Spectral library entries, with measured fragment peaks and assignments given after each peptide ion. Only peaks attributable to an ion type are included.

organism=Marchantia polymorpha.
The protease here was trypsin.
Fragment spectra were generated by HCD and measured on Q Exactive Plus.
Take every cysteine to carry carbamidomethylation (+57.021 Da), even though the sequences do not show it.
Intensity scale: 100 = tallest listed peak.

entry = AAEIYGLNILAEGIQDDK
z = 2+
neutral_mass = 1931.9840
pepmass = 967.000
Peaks
#1 102.055:10 [Imm-E]
#2 115.086:12 [a_2]
#3 129.102:6 [y_1-18]
#4 136.075:19 [Imm-Y]
#5 143.081:39 [b_2]
#6 147.113:12 [y_1]
#7 201.086:7 [internal-AE]
#8 244.130:5 [a_3]
#9 249.159:5 [internal-IY-28]
#10 262.139:8 [y_2]
#11 272.123:100 [b_3]
#12 277.152:5 [internal-IY]
#13 314.170:9 [internal-AEI]
#14 334.174:7 [internal-IYG]
#15 357.212:21 [a_4]
#16 371.189:5 [internal-LAEG]
#17 377.167:16 [y_3]
#18 385.207:32 [b_4]
#19 448.218:6 [internal-YGLN]
#20 477.229:7 [internal-AEIY]
#21 487.212:9 [y_4-18]
#22 488.197:10 [y_4-17]
#23 505.223:28 [y_4]
#24 520.278:11 [a_5]
#25 548.268:8 [b_5]
#26 577.295:7 [a_6]
#27 605.290:16 [b_6]
#28 618.308:6 [y_5]
#29 675.327:45 [y_6]
#30 718.373:12 [b_7]
#31 786.354:6 [y_7-18]
#32 804.368:32 [y_7]
#33 815.394:6 [b_8-17]
#34 832.414:9 [b_8]
#35 875.407:65 [y_8]
#36 928.464:7 [b_9-17]
#37 945.500:17 [b_9]
#38 957.990:7 [precursor-18^2]
#39 988.489:69 [y_9]
#40 1101.569:21 [y_10]
#41 1215.616:54 [y_11]
#42 1328.701:16 [y_12]
#43 1385.723:71 [y_13]
#44 1548.788:56 [y_14]
#45 1661.853:7 [y_15]
Reliability: 99%

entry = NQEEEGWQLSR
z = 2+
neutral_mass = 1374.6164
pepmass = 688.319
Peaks
#1 101.071:8 [Imm-Q]
#2 102.055:9 [Imm-E]
#3 158.092:5 [y_1-17]
#4 175.118:35 [y_1]
#5 226.082:42 [b_2-17]
#6 241.082:10 [internal-EE-18]
#7 243.108:59 [b_2]
#8 259.092:7 [internal-EE]
#9 262.150:20 [y_2]
#10 355.125:15 [b_3-17]
#11 372.151:21 [b_3]
#12 375.234:32 [y_3]
#13 503.292:35 [y_4]
#14 622.287:13 [y_10-18^2]
#15 746.392:72 [y_6]
#16 875.436:52 [y_7]
#17 1004.477:63 [y_8]
#18 1115.502:13 [y_9-18]
#19 1133.520:100 [y_9]
Reliability: 99%